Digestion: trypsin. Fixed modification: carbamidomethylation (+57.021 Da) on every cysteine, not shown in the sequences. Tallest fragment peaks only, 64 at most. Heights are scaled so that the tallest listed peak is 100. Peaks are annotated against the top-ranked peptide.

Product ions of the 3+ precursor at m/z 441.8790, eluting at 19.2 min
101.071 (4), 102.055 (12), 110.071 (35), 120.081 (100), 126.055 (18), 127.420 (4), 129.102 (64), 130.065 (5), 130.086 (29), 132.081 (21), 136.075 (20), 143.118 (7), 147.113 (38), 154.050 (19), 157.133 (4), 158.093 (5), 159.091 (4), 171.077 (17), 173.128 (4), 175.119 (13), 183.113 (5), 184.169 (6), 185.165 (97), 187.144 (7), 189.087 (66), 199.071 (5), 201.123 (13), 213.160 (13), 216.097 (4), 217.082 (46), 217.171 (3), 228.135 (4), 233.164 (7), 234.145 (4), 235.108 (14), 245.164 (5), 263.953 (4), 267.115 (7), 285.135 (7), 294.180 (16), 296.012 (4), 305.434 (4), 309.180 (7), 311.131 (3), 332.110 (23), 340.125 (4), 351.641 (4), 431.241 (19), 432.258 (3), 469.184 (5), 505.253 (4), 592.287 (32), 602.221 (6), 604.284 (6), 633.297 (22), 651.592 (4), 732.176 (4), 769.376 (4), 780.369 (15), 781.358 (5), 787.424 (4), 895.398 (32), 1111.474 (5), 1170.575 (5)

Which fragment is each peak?
147.113 y1+ +K
294.180 y2+ +F
431.241 y3+ +H
633.297 y5+ +SD
780.369 y6+ +F
895.398 y7+ +D
1111.474 y9+ +SE
213.160 b2+ +VI
129.102 y1-H2O+
130.086 y1-NH3+
185.165 a2+
173.128 int IS-CO
183.113 int IS-H2O
189.087 int SE-CO
199.071 int SE-H2O
201.123 int IS
217.082 int SE
235.108 int FS
285.135 int HF
332.110 int SED
340.125 int SDH
102.055 imm(E)
110.071 imm(H)
120.081 imm(F)

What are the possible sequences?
{"VISEDFSDHFK": "near certain"}

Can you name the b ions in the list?
b2.

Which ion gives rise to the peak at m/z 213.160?
Ion b2+ is the peak at m/z 213.160: the first 2 residues (VI), charge 1+.